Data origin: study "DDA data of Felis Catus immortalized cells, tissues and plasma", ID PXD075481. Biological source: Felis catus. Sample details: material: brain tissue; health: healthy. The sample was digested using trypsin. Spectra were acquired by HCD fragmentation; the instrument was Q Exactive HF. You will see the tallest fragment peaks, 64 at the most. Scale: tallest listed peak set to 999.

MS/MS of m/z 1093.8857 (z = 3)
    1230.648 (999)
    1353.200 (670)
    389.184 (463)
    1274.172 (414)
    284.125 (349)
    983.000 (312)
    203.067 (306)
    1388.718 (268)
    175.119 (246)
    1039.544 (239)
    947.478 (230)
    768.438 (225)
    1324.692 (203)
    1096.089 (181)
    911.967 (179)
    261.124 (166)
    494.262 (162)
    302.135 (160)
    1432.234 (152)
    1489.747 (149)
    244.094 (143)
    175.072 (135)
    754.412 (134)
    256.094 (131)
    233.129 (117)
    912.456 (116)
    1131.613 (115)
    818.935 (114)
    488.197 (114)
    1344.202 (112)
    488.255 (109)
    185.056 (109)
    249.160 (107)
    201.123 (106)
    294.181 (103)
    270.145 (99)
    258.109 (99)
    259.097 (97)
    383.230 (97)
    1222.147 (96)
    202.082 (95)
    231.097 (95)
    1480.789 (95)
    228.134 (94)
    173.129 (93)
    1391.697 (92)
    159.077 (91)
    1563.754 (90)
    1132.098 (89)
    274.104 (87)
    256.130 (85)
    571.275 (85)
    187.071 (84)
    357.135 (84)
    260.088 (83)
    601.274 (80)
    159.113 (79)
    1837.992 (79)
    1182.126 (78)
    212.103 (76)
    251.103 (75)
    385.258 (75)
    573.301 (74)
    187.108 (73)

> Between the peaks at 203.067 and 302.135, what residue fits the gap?
Subtraction gives 99.068, which matches the residue mass of valine (V) (99.068).

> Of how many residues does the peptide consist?
The peptide is 37 residues long.

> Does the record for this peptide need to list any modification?
The answer is no.

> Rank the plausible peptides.
DSVDSAGTSPTALLAAGEEVGAGGAGGGRPGAGTPLR, probability 99%

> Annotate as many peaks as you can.
159.077 [int SA] | 159.113 [int SV-CO] | 175.072 [a2] | 175.119 [y1] | 185.056 [b2-H2O] | 187.071 [int GE] | 187.108 [int SV] | 203.067 [b2] | 228.134 [int VGA] | 256.094 [int DSA-H2O] | 256.130 [int GTP] | 258.109 [int AGE] | 270.145 [int PTA] | 274.104 [int DSA] | 284.125 [b3-H2O] | 302.135 [b3] | 383.230 [int PTAL] | 385.258 [y3] | 754.412 [y18^2] | 768.438 [y8] | 818.935 [y19^2] | 911.967 [y21^2] | 947.478 [y22^2] | 983.000 [y23^2] | 1039.544 [y24^2] | 1096.089 [y25^2] | 1131.613 [y26^2] | 1182.126 [y27^2] | 1222.147 [y28-NH3^2] | 1230.648 [y28^2] | 1274.172 [y29^2] | 1324.692 [y30^2] | 1344.202 [y31-H2O^2] | 1353.200 [y31^2] | 1388.718 [y32^2] | 1391.697 [y17-NH3] | 1432.234 [y33^2] | 1489.747 [y34^2]

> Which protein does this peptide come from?
Tumor protein p63 regulated 1 like (A0ABI8AM20), residues 6 to 42.

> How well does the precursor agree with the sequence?
The expected m/z is 1093.8782, making the error +6.9 ppm.

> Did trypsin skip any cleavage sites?
Missed sites: 0.

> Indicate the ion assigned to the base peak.
The peak at m/z 1230.648 comes from y28^2, that is, the last 28 residues (PTALLAAGEEVGAGGAGGGRPGAGTPLR), charge 2+.